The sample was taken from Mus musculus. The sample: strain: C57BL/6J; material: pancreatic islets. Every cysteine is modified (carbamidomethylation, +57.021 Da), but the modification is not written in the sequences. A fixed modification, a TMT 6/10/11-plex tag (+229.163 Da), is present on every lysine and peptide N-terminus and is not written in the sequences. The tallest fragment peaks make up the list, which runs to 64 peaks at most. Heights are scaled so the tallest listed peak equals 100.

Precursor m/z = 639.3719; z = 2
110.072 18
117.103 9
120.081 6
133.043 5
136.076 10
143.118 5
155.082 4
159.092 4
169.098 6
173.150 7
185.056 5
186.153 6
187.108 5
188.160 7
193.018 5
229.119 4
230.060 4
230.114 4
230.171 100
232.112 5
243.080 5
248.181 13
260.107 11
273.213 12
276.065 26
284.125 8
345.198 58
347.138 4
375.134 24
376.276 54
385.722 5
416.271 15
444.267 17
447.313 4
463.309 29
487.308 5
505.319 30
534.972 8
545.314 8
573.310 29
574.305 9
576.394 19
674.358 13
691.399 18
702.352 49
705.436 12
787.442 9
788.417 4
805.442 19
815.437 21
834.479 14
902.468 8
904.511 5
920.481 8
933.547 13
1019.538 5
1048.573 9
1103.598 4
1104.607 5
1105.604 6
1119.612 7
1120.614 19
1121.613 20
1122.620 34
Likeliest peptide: N(deam)LDELSK (very strong)
Modified residues: deamidation on N1 | Elemental formula: C50[13C]8H98N10[15N]2O19 | Share of listed intensity explained: 47% | Neutral mass: 1276.729 Da
Peak assignments: y1 376.28, y2 463.31, y3 576.39, y4 705.44, y6 933.55, b1 345.20, b3 573.31, b4 702.35, b5 815.44, b6 902.47, a3 545.31, a4 674.36, a5 787.44, intact tag 230.17, b3 13C 574.31